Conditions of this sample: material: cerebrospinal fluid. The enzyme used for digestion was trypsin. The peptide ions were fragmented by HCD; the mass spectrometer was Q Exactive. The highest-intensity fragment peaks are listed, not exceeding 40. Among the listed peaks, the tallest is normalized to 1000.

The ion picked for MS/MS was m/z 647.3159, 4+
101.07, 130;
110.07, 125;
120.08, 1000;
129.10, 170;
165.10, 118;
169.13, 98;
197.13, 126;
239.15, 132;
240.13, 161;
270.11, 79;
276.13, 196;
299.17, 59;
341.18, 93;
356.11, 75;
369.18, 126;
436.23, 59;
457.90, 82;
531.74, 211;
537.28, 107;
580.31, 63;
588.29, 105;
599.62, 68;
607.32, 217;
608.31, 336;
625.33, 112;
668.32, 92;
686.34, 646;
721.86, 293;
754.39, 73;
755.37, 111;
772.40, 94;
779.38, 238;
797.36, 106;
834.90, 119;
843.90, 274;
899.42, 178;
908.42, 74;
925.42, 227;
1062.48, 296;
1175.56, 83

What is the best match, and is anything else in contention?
{"QKPDGVFQEDAPVIHQEMTGGFR": 0.99}

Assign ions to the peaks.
[(436.23, "y4"), (537.28, "y5"), (668.32, "y6"), (797.36, "y7"), (925.42, "y8"), (1062.48, "y9"), (531.74, "y9^2"), (1175.56, "y10"), (588.29, "y10^2"), (686.34, "y12^2"), (457.90, "y12^3"), (721.86, "y13^2"), (779.38, "y14^2"), (843.90, "y15^2"), (625.33, "b6"), (772.40, "b7"), (834.90, "y15-18^2"), (899.42, "y16-17^2"), (239.15, "b2-18"), (240.13, "b2-17"), (120.08, "b2-18^2"), (607.32, "b6-18"), (608.31, "b6-17"), (754.39, "b7-18"), (755.37, "b7-17"), (101.07, "a1"), (169.13, "int(PV-28)"), (197.13, "int(PV)"), (270.11, "int(PDG)"), (276.13, "int(FQ)"), (341.18, "int(KPD)"), (369.18, "int(PDGV)"), (110.07, "imm H")]

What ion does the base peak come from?
m/z 120.08, ion b2-18^2, the first 2 residues (QK), charge 2+ after loss of water.

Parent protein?
Complement C3 (C3, H9EXI6), residues 1112 to 1134 (shared; other genes: 1).

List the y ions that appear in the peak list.
y4, y5, y6, y7, y8, y9, y10, y12, y13, y14 and y15.